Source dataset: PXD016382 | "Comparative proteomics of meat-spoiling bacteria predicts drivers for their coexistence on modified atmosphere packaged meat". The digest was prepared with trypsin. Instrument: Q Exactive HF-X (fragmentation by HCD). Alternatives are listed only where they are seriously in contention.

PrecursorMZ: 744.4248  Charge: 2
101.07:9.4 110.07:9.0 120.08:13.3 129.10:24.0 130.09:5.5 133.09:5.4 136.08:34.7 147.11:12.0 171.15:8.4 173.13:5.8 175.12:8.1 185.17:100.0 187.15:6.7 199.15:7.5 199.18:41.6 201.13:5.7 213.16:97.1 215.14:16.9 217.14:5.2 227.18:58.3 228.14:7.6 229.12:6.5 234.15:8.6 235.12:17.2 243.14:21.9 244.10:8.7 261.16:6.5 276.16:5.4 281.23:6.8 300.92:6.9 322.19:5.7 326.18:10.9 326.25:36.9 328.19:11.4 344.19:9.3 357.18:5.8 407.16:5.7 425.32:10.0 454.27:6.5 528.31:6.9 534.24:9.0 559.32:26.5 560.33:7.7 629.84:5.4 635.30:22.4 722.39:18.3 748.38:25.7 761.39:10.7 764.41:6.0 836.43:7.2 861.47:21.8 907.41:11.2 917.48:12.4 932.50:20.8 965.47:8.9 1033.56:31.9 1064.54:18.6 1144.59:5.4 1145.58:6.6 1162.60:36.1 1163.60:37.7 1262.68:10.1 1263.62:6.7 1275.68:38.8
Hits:
1. VIIETALLTEEEK (almost certain)
Modifications: none | Chemical formula: C66H114N14O24 | Theoretical neutral mass: 1486.8130 Da | Bonds covered: 10 of 12 | Precursor neutral mass: 1486.835 Da | Order not shown by the fragments: V1-I2
Peak annotations:
- y1, 147.11
- y2, 276.16
- y4, 534.24
- y5, 635.30
- y6, 748.38
- y7, 861.47
- y8, 932.50
- y9, 1033.56
- y10, 1162.60
- y11, 1275.68
- b2, 213.16
- b3, 326.25
- y1-H2O, 129.10
- y1-NH3, 130.09
- y10-H2O, 1144.59
- y10-NH3, 1145.58
- a2, 185.17
- internal LT-CO, 187.15
- internal II-CO, 199.18
- internal LT, 215.14
- internal II, 227.18
- internal IE, 243.14
- internal IET, 344.19
- y10 isotope, 1163.60